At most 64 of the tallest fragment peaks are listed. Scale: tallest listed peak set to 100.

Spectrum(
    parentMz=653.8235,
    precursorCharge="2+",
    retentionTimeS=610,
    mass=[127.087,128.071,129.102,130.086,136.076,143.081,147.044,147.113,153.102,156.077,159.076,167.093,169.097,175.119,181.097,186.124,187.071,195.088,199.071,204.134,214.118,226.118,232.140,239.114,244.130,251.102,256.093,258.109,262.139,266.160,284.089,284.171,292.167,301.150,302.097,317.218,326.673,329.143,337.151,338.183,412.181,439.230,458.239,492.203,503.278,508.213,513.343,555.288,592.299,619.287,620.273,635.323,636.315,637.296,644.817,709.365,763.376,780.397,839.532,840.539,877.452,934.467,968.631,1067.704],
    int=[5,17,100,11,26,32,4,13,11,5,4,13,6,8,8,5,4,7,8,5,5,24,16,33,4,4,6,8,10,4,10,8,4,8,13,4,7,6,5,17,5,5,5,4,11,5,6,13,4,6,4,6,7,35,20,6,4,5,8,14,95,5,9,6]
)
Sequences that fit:
1. [Carbamidomethyl]-EDKPQPPPEGR 0.45
2. E[Carbamidomethyl]DKPQPPPEGR 0.30
3. ED[Carbamidomethyl]KPQPPPEGR 0.15
Positional isomers that this scan does not fully resolve.
Neutral mass: 1305.632 Da
Peak annotations for the leading candidate: y8 877.452; b5-18 637.296; precursor-18(2+) 644.817; y2 232.140; b2 302.097; y5 555.288; y9(2+) 503.278; b2-18 284.089; y1 175.119; y6(2+) 326.673; b3-18 412.181; y4 458.239; y7 780.397; y8(2+) 439.230; y7-17 763.376; int PPP 292.167; b1 187.071; a1 159.076

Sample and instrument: Species of origin: Arabidopsis thaliana. Recorded for this sample: material: anthers; time: flower stage 12-15; extract: immunoprecipitate. Enzymatic digestion was performed using trypsin. MS/MS on LTQ, fragmentation by HCD.